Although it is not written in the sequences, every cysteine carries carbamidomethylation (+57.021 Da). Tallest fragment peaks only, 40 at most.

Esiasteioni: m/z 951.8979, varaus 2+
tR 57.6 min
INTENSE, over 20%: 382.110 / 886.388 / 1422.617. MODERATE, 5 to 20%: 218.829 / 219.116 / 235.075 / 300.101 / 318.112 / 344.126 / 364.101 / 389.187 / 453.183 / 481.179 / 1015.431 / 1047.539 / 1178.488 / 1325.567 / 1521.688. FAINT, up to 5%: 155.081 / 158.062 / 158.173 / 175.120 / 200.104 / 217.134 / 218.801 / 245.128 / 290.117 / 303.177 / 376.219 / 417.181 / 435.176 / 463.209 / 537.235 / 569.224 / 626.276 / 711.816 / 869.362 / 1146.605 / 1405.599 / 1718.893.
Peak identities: 1422.617 = y10; 382.110 = b3; 886.388 = y6; 453.183 = a4; 235.075 = b2; 318.112 = b3-CH4SO; 481.179 = b4; 1178.488 = y8; 1015.431 = y7; 1521.688 = y11; 364.101 = b3-H2O; 1325.567 = y9; 869.362 = y6-NH3; 245.128 = internal PF; 417.181 = b4-CH4SO; 537.235 = internal PFYE; 217.134 = internal PF-CO; 626.276 = y4; 463.209 = y3; 1405.599 = y10-NH3; 175.120 = y1; 303.177 = y2; 711.816 = y10++
Candidate sequences:
- M[Oxidation]SM[Oxidation]VPFYEPYYCQR | very strong, 99%
Mods: oxidation on M1 and oxidation on M3; Elemental formula: C85H119N19O25S3; Theoretical neutral mass: 1901.7787 Da; Precursor mass error: +1.4 ppm; Share of listed intensity explained: 82%; Backbone bonds with an ion: 11 of 13; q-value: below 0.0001; Organism: Drosophila melanogaster; Precursor neutral mass: 1901.781 Da; Order not fixed by the main ion series: M1-S2, P9-Y10

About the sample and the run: This sample is of Drosophila melanogaster origin. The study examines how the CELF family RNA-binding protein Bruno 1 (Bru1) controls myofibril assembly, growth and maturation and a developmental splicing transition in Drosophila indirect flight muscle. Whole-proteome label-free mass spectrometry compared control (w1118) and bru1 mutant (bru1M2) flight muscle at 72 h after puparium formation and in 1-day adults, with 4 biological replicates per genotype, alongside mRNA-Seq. Sample conditions: material: flight muscle. The peptides come from proteins digested with trypsin. Tandem mass spectra were obtained on Q Exactive HF by means of HCD fragmentation.